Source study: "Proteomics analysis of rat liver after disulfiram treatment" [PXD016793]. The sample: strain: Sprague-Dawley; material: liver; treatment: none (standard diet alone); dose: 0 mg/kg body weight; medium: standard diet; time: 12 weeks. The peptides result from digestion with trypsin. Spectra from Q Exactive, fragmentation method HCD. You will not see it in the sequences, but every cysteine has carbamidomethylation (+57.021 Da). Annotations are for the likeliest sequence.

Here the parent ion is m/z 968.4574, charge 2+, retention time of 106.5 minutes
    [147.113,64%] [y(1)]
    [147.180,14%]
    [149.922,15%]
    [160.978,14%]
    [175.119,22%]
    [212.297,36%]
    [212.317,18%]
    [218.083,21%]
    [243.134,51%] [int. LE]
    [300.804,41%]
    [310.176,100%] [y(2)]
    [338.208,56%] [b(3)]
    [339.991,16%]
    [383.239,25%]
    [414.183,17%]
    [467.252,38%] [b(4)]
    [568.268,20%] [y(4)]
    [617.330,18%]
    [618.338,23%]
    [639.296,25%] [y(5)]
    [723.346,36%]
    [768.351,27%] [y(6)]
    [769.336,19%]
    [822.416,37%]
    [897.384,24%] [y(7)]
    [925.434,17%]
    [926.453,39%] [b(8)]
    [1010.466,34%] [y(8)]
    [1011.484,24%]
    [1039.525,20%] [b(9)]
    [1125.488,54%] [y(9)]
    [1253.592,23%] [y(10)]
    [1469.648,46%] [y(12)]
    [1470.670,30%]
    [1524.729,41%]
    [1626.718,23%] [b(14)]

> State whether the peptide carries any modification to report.
Yes. What should be reported: cyclisation to pyroglutamate on the N-terminus.

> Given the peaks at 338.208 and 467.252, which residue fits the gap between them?
Gap 129.044: glutamate (E), residue mass 129.043.

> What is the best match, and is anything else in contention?
(-17.03)-QILESEKDLEEAEEYK
Reliability: almost certain, 99%
Also possible: none found

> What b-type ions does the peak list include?
b3, b4, b8, b9 and b14.

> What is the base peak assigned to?
The peak at m/z 310.176 belongs to y(2), i.e. the last 2 residues (YK), charge 1+.

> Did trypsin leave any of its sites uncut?
It contains 1, located after K7.

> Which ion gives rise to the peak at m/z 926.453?
Peak m/z 926.453 -> b(8): the first 8 residues (QILESEKD), charge 1+.